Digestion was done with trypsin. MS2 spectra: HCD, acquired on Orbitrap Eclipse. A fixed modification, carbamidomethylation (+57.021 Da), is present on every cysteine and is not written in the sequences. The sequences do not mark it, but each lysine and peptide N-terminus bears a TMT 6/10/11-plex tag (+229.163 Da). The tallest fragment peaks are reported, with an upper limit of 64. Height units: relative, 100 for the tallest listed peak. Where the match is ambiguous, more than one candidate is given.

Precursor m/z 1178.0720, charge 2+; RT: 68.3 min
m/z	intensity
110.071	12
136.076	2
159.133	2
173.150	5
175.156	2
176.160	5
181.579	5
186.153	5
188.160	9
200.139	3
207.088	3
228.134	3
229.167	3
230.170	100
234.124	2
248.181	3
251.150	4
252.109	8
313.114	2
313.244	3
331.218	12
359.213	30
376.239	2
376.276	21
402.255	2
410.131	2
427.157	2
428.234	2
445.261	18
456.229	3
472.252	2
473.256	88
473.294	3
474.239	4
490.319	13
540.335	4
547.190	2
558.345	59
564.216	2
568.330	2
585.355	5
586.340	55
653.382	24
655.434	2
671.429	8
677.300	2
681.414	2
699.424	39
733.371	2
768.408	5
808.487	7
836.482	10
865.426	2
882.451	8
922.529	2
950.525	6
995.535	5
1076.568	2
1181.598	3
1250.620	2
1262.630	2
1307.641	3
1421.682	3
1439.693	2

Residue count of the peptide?
16 residues in total.

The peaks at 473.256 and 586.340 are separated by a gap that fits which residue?
Taking the difference yields 113.084, in agreement with leucine or isoleucine (L/I), residue mass 113.084.

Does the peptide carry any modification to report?
Yes, this peptide carries phosphorylation on S8.

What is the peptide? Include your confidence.
ENILHNGS(+79.97)GEINDYNK
Assignment confidence: 99%
Also possible: nothing close

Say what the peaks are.
110.071	immonium H
136.076	immonium Y
200.139	internal NI-CO
228.134	internal NI
230.170	whole tag
251.150	internal LH
252.109	internal HN
331.218	a1
359.213	b1
376.276	y1
445.261	a2
456.229	b2-NH3
473.256	b2
473.294	y2-NH3
490.319	y2
558.345	a3
568.330	b3-H2O
586.340	b3
653.382	y3
671.429	a4
681.414	b4-H2O
699.424	b4
768.408	y4
808.487	a5
836.482	b5
865.426	y5-NH3
882.451	y5
922.529	a6
950.525	b6
995.535	y6
1076.568	b8-H3PO4
1181.598	y8
1250.620	y9-H3PO4
1262.630	b10-H3PO4
1307.641	y10-H3PO4
1421.682	y11-H3PO4

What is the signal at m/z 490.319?
Identity of m/z 490.319: y2 - the last 2 residues (NK), charge 1+.

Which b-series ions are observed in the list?
b1, b2, b3, b4, b5 and b6.